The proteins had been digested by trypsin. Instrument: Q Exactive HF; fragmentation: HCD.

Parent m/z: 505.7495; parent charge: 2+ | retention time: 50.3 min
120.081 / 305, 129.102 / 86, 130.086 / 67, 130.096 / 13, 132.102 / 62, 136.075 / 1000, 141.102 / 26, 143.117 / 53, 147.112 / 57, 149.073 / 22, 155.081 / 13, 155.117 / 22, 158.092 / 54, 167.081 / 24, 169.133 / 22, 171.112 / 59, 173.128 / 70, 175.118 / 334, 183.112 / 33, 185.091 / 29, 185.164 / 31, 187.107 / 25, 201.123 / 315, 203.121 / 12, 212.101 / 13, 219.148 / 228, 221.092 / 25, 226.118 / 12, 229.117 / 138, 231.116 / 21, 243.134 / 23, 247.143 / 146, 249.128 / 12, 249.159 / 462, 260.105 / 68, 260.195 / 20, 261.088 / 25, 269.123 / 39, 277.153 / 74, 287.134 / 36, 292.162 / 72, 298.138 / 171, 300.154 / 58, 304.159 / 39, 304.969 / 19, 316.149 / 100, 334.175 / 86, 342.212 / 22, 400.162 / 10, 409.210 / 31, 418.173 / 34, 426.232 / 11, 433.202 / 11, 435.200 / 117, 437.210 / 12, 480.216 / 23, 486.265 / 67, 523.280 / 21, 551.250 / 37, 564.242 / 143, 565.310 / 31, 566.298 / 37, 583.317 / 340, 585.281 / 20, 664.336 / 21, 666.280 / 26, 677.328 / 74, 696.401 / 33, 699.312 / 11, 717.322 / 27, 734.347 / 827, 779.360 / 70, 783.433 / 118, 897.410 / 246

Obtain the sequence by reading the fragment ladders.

The 2+ precursor at m/z 505.7495 corresponds to a neutral mass of 1009.484 Da.

y ladder (C-terminus first), start = water + proton (19.018):
y1 175.118: +156.100 = R
y2 304.159: +129.041 = E
y3 435.200: +131.041 = M
y4 564.242: +129.042 = E
y5 677.328: +113.086 = L/I
y6 734.347: +57.019 = G
y7 897.410: +163.063 = Y
MH+ minus the last y ion: 113.08 = L/I

b fragments, read from the N-terminus, starting with one proton (1.007):
b2 277.153: +276.146 = a gap (could be L/I + Y, in either order)
b3 334.175: +57.022 = G

The matching sequence is LYGLEMER, which has a calculated mass of 1009.490 Da. Caveat: nothing in these steps tells L from I.

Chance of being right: 99%
What each peak is:
  136.075 imm. Y
  143.117 internal GL-CO
  158.092 y1-NH3
  171.112 internal GL
  175.118 y1
  221.092 internal YG
  243.134 internal LE
  249.159 a2
  261.088 internal EM
  277.153 b2
  287.134 y2-NH3
  300.154 internal GLE
  304.159 y2
  334.175 b3
  418.173 y3-NH3
  435.200 y3
  564.242 y4
  677.328 y5
  717.322 y6-NH3
  734.347 y6
  897.410 y7
Apparently also in the isolation window: DLSLPPVDR (2+), giving b2 229.117, b3 316.149, y4 486.265, y5 583.317, y6 696.401, y7 783.433